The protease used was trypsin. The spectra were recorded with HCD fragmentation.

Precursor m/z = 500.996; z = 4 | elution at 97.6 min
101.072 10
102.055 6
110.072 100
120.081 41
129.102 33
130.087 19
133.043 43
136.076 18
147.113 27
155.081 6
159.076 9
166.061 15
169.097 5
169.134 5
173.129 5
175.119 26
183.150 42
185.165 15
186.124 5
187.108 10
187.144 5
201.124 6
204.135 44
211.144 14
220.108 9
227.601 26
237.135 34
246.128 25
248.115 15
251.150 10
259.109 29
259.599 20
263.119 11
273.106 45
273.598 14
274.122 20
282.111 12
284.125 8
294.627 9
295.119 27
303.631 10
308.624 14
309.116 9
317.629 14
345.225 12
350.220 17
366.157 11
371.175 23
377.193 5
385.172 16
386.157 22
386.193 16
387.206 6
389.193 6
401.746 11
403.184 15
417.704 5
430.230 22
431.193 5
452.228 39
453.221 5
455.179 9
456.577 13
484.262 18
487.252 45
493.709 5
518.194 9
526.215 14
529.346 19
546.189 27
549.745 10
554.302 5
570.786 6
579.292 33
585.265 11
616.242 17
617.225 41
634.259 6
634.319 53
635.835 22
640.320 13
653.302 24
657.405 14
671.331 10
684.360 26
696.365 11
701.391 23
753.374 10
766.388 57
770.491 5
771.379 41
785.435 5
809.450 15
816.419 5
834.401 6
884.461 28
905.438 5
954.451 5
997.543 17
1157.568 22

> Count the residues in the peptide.
17 amino acid residues.

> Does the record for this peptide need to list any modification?
The answer is yes: carbamidomethylation on C4 and carbamidomethylation on C8.

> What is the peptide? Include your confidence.
QHHC[Carbamidomethyl]APLC[Carbamidomethyl]LLHFGPEGK
Assignment confidence: near certain

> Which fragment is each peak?
147.113 = y1, 204.135 = y2, 430.230 = y4, 487.252 = y5, 634.319 = y6, 771.379 = y7, 386.193 = y7^2+, 884.461 = y8, 997.543 = y9, 1157.568 = y10, 579.292 = y10^2+, 635.835 = y11^2+, 684.360 = y12^2+, 456.577 = y12^3+, 403.184 = b3, 282.111 = b4^2+, 317.629 = b5^2+, 366.157 = b6^2+, 129.102 = y1-H2O, 130.087 = y1-NH3, 186.124 = y2-H2O, 187.108 = y2-NH3, 753.374 = y7-H2O, 248.115 = b2-H2O, 385.172 = b3-H2O, 386.157 = b3-NH3, 546.189 = b4-NH3, 273.106 = b4-H2O^2+, 273.598 = b4-NH3^2+, 616.242 = b5-H2O, 617.225 = b5-NH3, 308.624 = b5-H2O^2+, 309.116 = b5-NH3^2+, 493.709 = b8-H2O^2+, 101.072 = a1, 155.081 = internal-GP, 169.097 = internal-AP, 183.150 = internal-PL-CO, 211.144 = internal-PL, 246.128 = internal-LC[Carbamidomethyl]-CO, 251.150 = internal-LH, 274.122 = internal-LC[Carbamidomethyl], 284.125 = internal-GPE, 371.175 = internal-PLC[Carbamidomethyl], 387.206 = internal-LC[Carbamidomethyl]L, 431.193 = internal-FGPE, 484.262 = internal-PLC[Carbamidomethyl]L, 102.055 = imm. E, 110.072 = imm. H, 120.081 = imm. F, 133.043 = imm. C(cam)

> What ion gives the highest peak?
mz=110.072; ion=imm. H; description=the immonium ion of histidine

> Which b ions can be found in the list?
b3, b4, b5 and b6.